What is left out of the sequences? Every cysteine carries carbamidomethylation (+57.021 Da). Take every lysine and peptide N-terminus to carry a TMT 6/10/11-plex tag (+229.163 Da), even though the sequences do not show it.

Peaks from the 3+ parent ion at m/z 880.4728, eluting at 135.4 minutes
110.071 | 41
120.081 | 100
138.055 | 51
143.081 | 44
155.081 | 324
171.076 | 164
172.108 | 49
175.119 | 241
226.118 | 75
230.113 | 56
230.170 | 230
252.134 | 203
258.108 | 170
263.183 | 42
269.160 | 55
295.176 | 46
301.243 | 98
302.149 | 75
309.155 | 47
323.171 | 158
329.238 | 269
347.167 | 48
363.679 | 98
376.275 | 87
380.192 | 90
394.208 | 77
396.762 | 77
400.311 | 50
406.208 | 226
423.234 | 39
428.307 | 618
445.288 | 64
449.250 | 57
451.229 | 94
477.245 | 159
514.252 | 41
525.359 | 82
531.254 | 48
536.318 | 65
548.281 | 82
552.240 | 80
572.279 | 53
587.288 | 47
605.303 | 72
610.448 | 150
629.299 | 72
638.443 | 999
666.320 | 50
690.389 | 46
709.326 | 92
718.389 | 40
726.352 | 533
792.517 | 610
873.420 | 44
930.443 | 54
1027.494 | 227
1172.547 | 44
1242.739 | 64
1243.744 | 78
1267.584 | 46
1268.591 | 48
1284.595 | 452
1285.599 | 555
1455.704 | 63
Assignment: VVPLPGPPGAAGLP(ox)GSPGFPGPQGDR
Confidence in the match: likely, 70%
Also possible: something unlisted (unlikely, 30%)
Marked peaks: 120.081 imm(F), 143.081 int(AA), 155.081 int(PG), 171.076 int(P(ox)G), 175.119 y(1), 226.118 int(PQ), 230.170 tag ion, 252.134 int(PGP), 258.108 int(P(ox)GS), 301.243 a(1), 302.149 int(PGF), 309.155 int(GPPG), 323.171 int(PPGA), 329.238 b(1), 347.167 y(3), 363.679 y(7)^2, 380.192 int(PGPQ), 394.208 int(PPGAA), 400.311 a(2), 406.208 int(PGPPG), 428.307 b(2), 451.229 int(PPGAAG), 477.245 int(PGPPGA), 514.252 y(10)^2, 525.359 b(3), 552.240 int(PGPQGD), 572.279 y(5), 610.448 a(4), 629.299 y(6), 638.443 b(4), 709.326 y(7)-NH3, 726.352 y(7), 792.517 b(6), 873.420 y(8), 930.443 y(9), 1027.494 y(10), 1242.739 b(12), 1243.744 b(12) iso1, 1284.595 y(13), 1285.599 y(13) iso1

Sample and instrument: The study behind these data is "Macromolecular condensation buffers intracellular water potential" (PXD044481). Sample species: Mus musculus. Lysis in urea, Lys-C/trypsin digestion, TMT10plex labelling, pooled, basic pH reverse-phase fractionation into 18 fractions, nanoLC-MS/MS on Q Exactive Plus, data-dependent acquisition. Experimental condition: material: primary lung fibroblasts; tmt channels: control, hypoosmotic, hyperosmotic, low temperature, high temperature (duplicates) mixed in one run. Proteins were digested with trypsin. MS/MS fragmentation: HCD.